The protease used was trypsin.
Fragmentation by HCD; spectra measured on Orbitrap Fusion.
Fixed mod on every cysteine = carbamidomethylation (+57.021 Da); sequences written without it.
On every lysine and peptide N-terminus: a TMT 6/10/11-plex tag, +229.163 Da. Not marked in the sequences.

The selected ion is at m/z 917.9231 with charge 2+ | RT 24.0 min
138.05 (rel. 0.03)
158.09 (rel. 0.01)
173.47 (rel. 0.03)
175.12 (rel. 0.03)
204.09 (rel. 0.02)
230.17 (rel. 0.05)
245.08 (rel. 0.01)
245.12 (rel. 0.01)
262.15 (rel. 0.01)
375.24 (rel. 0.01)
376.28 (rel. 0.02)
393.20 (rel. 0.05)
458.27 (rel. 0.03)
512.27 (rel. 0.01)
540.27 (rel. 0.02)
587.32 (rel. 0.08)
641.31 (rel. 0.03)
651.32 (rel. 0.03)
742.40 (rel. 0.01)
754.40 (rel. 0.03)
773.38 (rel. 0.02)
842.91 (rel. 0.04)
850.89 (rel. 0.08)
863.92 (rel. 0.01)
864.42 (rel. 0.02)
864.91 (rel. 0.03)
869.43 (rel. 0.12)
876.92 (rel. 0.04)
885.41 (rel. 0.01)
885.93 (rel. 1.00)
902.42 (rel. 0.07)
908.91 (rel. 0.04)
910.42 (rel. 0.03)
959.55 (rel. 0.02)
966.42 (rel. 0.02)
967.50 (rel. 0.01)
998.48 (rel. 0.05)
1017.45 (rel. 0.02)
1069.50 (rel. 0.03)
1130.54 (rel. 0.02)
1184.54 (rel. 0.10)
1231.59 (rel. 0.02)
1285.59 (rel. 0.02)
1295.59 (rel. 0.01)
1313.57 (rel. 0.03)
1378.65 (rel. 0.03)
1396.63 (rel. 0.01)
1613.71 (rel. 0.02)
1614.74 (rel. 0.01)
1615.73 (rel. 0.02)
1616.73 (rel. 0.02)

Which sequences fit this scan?
M[+31.9898]FTLDEADEM[+15.9949]LSR
Probability: 0.90
Alternative assignments: none

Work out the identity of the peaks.
y1-NH3	158.09
y1	175.12
tag ion	230.17
y2-NH3	245.12
y2	262.15
y3	375.24
b1	393.20
y4-CH4SO	458.27
a2	512.27
b2	540.27
y5-CH4SO	587.32
b3	641.31
y5	651.32
b4	754.40
y7-CH4SO	773.38
b5	869.43
p-CH4SO²⁺	885.93
y8-CH4SO	902.42
p-H2O²⁺	908.91
y8	966.42
b6	998.48
y9-CH4SO	1017.45
b7	1069.50
y10-CH4SO	1130.54
b8	1184.54
y11-CH4SO	1231.59
a9	1285.59
y11	1295.59
b9	1313.57
y12-CH4SO	1378.65

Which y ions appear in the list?
y1, y2, y3, y5, y8 and y11.

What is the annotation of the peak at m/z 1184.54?
The identity of the m/z 1184.54 peak is b8: the first 8 residues (MFTLDEAD), charge 1+.

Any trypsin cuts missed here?
The peptide contains none.

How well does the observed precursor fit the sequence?
We calculate m/z 917.9237, so the error is -0.6 ppm.